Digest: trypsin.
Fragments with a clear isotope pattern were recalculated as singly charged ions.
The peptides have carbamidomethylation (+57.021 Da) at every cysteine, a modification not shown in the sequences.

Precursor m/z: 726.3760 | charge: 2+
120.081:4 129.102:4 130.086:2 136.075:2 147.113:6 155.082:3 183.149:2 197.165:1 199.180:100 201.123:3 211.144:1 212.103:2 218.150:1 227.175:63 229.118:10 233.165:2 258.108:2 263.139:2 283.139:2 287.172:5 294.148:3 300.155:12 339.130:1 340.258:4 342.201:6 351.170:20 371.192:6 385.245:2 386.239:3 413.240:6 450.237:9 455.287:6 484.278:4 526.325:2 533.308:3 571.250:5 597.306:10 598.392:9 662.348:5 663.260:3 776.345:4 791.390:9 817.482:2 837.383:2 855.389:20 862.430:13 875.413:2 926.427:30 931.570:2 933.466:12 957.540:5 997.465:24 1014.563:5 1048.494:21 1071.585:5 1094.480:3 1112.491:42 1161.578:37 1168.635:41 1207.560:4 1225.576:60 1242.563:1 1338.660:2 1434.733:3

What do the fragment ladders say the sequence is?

Precursor: m/z 726.3760; charge: 2+; neutral mass: 1450.737 Da.

y-ion series, C-terminus onward, starting at 19.018 (water plus a proton):
y1 147.113: +128.095 = K
y2 294.148: +147.035 = M(+15.99)
y3 351.170: +57.022 = G
y4 450.237: +99.067 = V
y5 597.306: +147.069 = F
y7 855.389: +258.083 = possibly E + E
y8 926.427: +71.038 = A
y9 997.465: +71.038 = A
y10 1112.491: +115.026 = D
y11 1225.576: +113.085 = L/I
y12 1338.660: +113.084 = L/I
Step from the final y ion to the whole peptide (MH+): 113.08 = L/I

We read the b series from the N-terminus, starting from a proton (1.007):
b2 227.175: +226.168 = possibly L/I + L/I
b3 340.258: +113.083 = L/I
b4 455.287: +115.029 = D
b5 526.325: +71.038 = A

Sequence with mass gaps: LLLDAA{258.083}FVGM[Oxidation]K. Leu and Ile weigh the same, so both are written L.

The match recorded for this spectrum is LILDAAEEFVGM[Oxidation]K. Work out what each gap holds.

- EE: calculated 258.085, observed 258.083
Its calculated mass is 1450.738 Da, and the precursor gives 1450.737.

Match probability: 0.99
Peak identities: 147.113 = y1 +K; 294.148 = y2 +M[Oxidation]; 351.170 = y3 +G; 450.237 = y4 +V; 597.306 = y5 +F; 855.389 = y7 +EE; 926.427 = y8 +A; 997.465 = y9 +A; 1112.491 = y10 +D; 1225.576 = y11 +L; 1338.660 = y12 +I; 227.175 = b2 +LI; 340.258 = b3 +L; 455.287 = b4 +D; 526.325 = b5 +A; 129.102 = y1-H2O; 130.086 = y1-NH3; 287.172 = y3-CH4SO; 386.239 = y4-CH4SO; 533.308 = y5-CH4SO; 662.348 = y6-CH4SO; 791.390 = y7-CH4SO; 837.383 = y7-H2O; 862.430 = y8-CH4SO; 933.466 = y9-CH4SO; 1048.494 = y10-CH4SO; 1094.480 = y10-H2O; 1161.578 = y11-CH4SO; 1207.560 = y11-H2O; 199.180 = a2; 201.123 = LD-CO internal; 229.118 = LD internal; 258.108 = DAA internal; 300.155 = LDA internal; 342.201 = ILD internal; 371.192 = LDAA internal; 413.240 = ILDA internal; 120.081 = immonium F